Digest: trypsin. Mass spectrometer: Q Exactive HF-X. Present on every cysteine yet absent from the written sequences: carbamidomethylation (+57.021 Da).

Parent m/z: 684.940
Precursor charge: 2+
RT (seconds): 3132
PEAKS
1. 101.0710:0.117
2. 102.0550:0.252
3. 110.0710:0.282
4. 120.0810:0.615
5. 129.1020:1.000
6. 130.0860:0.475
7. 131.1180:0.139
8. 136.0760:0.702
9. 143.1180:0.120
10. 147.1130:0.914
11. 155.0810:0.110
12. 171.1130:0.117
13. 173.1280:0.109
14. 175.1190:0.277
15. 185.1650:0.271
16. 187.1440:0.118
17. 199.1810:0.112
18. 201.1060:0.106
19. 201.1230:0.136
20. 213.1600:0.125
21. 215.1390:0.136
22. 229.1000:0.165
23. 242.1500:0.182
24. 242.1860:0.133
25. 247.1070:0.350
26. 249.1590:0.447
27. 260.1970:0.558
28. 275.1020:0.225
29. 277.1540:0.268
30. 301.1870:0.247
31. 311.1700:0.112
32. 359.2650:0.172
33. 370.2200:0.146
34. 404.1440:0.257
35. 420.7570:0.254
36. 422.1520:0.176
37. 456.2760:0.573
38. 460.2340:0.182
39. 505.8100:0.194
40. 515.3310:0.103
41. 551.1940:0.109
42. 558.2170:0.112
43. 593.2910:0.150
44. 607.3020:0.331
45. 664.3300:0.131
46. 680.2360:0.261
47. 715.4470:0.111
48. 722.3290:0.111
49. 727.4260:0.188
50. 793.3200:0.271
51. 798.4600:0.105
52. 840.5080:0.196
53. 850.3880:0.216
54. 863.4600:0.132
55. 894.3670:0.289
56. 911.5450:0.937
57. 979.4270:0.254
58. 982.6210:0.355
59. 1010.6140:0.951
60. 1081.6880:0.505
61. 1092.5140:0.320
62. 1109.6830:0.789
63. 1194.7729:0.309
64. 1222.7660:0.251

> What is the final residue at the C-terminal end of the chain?
Lysine (K)

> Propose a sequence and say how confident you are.
VNRPFLIAVVLK - 99%

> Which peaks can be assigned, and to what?
y1-18: 129.1020
b9: 1010.6140
b8: 911.5450
y1: 147.1130
b10: 1109.6830
imm F: 120.0810
b8^2: 456.2760
y2: 260.1970
a10: 1081.6880
y1-17: 130.0860
a9: 982.6210
a11: 1194.7729
int. VL-28: 185.1650
b7^2: 420.7570
b11: 1222.7660
b7: 840.5080
b9^2: 505.8100
b6: 727.4260
y3: 359.2650
b3: 370.2200
y2-18: 242.1860
int. VL: 213.1600
int. AV-28: 143.1180
int. AV: 171.1130

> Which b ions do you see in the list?
b3, b6, b7, b8, b9, b10 and b11.